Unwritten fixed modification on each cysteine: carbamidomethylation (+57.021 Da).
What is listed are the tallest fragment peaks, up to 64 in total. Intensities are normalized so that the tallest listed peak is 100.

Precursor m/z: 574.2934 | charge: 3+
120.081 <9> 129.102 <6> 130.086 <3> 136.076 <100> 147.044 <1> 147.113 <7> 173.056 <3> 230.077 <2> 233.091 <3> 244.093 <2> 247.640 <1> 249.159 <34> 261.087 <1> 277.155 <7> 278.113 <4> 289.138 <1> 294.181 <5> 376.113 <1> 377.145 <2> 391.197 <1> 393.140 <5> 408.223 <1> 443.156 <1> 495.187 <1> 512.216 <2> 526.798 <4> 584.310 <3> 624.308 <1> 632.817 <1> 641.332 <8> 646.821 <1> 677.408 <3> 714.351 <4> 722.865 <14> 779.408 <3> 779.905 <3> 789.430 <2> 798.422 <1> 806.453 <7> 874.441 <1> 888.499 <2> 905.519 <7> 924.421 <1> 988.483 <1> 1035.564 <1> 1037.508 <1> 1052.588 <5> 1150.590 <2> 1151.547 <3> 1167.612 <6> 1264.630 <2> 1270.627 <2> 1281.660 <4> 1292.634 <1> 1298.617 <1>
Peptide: YLYNDFVERLNFK
Estimated confidence: 0.99
Chemical formula: C82H117N19O22; Monoisotopic mass: 1719.8621 Da; Mass error: -2.1 ppm; Share of listed intensity explained: 89%; Backbone bonds with an ion: 11 of 12; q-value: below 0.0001; Observed mass: 1719.858 Da; Order not fixed by the main ion series: R9-L10
What each peak is:
- F immonium, 120.081
- y1-H2O, 129.102
- y1-NH3, 130.086
- Y immonium, 136.076
- y1, 147.113
- internal ND, 230.077
- a2, 249.159
- b2, 277.155
- internal YN, 278.113
- y2, 294.181
- internal NDF, 377.145
- y3-NH3, 391.197
- internal YND, 393.140
- y3, 408.223
- y8²⁺, 526.798
- y9²⁺, 584.310
- y10-NH3²⁺, 632.817
- y10²⁺, 641.332
- y5, 677.408
- b11²⁺, 714.351
- y11²⁺, 722.865
- y12²⁺, 779.408
- y12²⁺ M+1, 779.905
- y6-NH3, 789.430
- y6, 806.453
- y7-NH3, 888.499
- y7, 905.519
- y8-NH3, 1035.564
- y8, 1052.588
- y9-NH3, 1150.590
- y9, 1167.612
- y10-NH3, 1264.630
- y10, 1281.660

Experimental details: Enzyme: trypsin. Which instrument and fragmentation? Orbitrap Exploris 480 and HCD.